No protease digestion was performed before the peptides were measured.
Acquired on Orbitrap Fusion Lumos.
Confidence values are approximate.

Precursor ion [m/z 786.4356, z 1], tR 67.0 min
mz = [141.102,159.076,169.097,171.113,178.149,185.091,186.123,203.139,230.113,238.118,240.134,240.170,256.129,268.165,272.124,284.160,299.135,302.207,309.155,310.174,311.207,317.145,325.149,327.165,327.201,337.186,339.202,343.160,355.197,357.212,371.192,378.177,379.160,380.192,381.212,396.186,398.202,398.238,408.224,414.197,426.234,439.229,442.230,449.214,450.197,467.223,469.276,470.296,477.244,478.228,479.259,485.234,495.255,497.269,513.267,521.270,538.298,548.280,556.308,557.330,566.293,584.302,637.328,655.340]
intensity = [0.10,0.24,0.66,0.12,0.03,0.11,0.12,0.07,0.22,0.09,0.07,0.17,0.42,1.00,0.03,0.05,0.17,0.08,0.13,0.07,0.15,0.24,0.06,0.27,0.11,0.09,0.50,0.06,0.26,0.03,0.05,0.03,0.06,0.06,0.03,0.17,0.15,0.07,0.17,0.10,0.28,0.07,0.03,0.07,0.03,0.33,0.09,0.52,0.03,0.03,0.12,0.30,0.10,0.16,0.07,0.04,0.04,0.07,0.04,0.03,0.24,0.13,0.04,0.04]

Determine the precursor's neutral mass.
Taking the proton mass 1.00728 off the m/z and then multiplying by 1 gives 785.428 Da.

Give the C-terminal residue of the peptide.
L/I = leucine or isoleucine.

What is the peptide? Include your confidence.
1. SAASPAVAL, probability 99%

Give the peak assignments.
| m/z | ion |
|---|---|
| 159.076 | b2 |
| 203.139 | y2 |
| 230.113 | b3 |
| 238.118 | int ASP-H2O |
| 256.129 | int ASP |
| 268.165 | int PAV |
| 299.135 | b4-H2O |
| 302.207 | y3 |
| 317.145 | b4 |
| 327.165 | int AASP |
| 339.202 | int PAVA |
| 355.197 | int SPAV |
| 396.186 | b5-H2O |
| 414.197 | b5 |
| 467.223 | b6-H2O |
| 470.296 | y5 |
| 485.234 | b6 |
| 556.308 | a7 |
| 557.330 | y6 |
| 566.293 | b7-H2O |
| 584.302 | b7 |
| 637.328 | b8-H2O |
| 655.340 | b8 |

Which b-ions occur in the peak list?
b2, b3, b4, b5, b6, b7 and b8.